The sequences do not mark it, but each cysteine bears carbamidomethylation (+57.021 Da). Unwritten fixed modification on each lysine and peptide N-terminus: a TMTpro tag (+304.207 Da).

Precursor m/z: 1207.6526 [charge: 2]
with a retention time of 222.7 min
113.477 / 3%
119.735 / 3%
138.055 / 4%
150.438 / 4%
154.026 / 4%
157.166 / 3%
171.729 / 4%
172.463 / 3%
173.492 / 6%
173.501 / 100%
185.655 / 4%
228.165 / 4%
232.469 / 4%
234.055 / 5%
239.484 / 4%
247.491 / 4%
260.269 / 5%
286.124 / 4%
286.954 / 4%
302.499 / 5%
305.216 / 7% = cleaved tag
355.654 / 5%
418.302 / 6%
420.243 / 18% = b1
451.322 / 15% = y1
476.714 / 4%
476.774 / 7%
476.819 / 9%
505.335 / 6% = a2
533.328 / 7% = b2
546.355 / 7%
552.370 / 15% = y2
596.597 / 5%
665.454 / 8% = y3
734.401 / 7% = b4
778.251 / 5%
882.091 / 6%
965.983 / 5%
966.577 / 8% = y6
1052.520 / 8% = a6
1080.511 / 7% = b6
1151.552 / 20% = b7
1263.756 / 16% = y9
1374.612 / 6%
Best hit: DISNCWAPTVETAITK
Estimated confidence: 99%
Other possibilities: none close
Chemical formula: C94[13C]14H174N22[15N]4O33S | Mass error: +4.1 ppm | Share of listed intensity explained: 37% | Bond coverage: 9 of 15 | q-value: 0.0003 | From protein: WD repeat-containing protein 43 (Wdr43, Q6ZQL4) | Protein's organism: Mus musculus | Neutral mass: 2413.291 Da | Order taken from the database: S3-N4, C5-W6, P8-V10, E11-A13

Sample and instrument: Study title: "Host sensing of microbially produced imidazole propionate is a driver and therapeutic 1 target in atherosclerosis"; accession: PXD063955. Sample from Mus musculus. enzyme=trypsin. The measurements used Orbitrap Fusion as the mass spectrometer and HCD for fragmentation.